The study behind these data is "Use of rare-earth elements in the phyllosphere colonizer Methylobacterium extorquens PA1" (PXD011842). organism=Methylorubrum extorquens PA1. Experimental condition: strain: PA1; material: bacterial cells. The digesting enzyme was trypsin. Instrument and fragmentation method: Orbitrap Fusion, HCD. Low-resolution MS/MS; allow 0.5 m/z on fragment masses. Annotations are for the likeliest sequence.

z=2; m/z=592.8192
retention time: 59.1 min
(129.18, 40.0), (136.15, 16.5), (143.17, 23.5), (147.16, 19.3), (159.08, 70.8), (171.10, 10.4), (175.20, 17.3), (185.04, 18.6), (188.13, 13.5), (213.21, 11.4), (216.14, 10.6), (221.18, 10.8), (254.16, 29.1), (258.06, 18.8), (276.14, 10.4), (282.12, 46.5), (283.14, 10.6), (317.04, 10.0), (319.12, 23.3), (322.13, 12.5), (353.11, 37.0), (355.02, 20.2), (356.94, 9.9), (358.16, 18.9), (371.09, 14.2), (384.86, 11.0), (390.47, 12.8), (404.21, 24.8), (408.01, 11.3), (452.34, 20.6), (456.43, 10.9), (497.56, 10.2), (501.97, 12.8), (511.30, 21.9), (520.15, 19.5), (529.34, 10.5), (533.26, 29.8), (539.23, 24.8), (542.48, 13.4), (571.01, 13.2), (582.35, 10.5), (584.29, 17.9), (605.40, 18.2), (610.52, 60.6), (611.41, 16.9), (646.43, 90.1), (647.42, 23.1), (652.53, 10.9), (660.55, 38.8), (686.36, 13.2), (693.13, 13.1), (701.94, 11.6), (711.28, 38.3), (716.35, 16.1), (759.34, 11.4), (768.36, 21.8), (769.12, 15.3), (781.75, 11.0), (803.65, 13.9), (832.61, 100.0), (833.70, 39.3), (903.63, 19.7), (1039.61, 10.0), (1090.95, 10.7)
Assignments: y1 147.16; y2 276.14; y3 404.21; y4 533.26; y5 646.43; y6 832.61; y7 903.63; y7++ 452.34; y8++ 501.97; b3 282.12; b4 353.11; b5 539.23; y1-H2O 129.18; y2-H2O 258.06; a3 254.16; Imm-W 159.08; y5 13C 647.42; y6 13C 833.70
Rank 1: [Gln->pyro-Glu]-QAVAWLEKEK
Chance of being right: 0.99
Other candidates: nothing close
Calculated mass: 1183.6237 Da
Mass error: +0.1 ppm
Share of listed intensity explained: 47%
Bond coverage: 8 of 9
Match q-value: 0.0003
Neutral mass: 1183.624 Da